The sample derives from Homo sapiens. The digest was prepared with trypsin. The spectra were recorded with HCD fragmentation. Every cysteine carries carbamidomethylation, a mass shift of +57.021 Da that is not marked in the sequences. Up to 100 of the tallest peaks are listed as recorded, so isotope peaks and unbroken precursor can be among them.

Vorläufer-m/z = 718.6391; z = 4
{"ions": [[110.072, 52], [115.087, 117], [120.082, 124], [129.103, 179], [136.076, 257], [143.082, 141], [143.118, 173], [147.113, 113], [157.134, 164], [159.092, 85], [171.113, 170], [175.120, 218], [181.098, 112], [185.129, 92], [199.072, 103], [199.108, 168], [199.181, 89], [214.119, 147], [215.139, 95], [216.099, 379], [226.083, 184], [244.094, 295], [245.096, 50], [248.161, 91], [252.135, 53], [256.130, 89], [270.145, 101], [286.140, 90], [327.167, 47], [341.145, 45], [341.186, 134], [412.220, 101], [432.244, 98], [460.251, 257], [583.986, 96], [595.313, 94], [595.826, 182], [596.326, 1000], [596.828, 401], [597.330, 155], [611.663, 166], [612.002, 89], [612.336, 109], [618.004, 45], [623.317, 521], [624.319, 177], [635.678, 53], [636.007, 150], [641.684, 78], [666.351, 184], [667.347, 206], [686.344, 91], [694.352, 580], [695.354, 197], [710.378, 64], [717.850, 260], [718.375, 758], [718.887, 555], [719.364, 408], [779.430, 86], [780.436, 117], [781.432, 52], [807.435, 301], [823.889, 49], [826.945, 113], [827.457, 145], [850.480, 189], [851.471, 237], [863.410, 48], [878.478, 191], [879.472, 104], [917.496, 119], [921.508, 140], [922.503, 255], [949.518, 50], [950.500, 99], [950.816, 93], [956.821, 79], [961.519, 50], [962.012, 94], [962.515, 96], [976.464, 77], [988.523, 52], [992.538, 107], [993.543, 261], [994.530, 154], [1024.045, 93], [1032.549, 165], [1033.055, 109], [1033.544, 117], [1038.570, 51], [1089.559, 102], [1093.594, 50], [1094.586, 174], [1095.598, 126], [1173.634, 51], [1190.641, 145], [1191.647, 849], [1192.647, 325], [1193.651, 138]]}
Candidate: DAGTITGLN[Deamidated]VLRIINEPTAAAIAYGLDK, probability 50% / DAGTITGLNVLRIIN[Deamidated]EPTAAAIAYGLDK, probability 35% / DAGTITGLNVLRIINEPTAAAIAYGLDK selected as M+1, probability 5%
Protein match: Heat shock-related 70 kDa protein 2 (HSPA2, P54652)
Observed mass: 2870.527 Da
Ions assigned (top candidate): y_1 147.113; y_4 432.244; y_5 595.313; y_6 666.351; y_7 779.430; y_8 850.480; y_9 921.508; y_10 992.538; y_11 1093.594; y_12 1190.641; y_12^2 595.826; b_3 244.094; y_1-H2O 129.103; y_12-NH3 1173.634; b_3-H2O 226.083; b_21-NH3^2 1038.570; b_22-H2O^2 1094.586; a_3 216.099; AAA internal 214.119; PTA-H2O internal 252.135; PTA internal 270.145; GLN[Deamidated] internal 286.140; NEP internal 341.145; PTAA internal 341.186; PTAAA internal 412.220; imm Y 136.076; b_3 isotope 245.096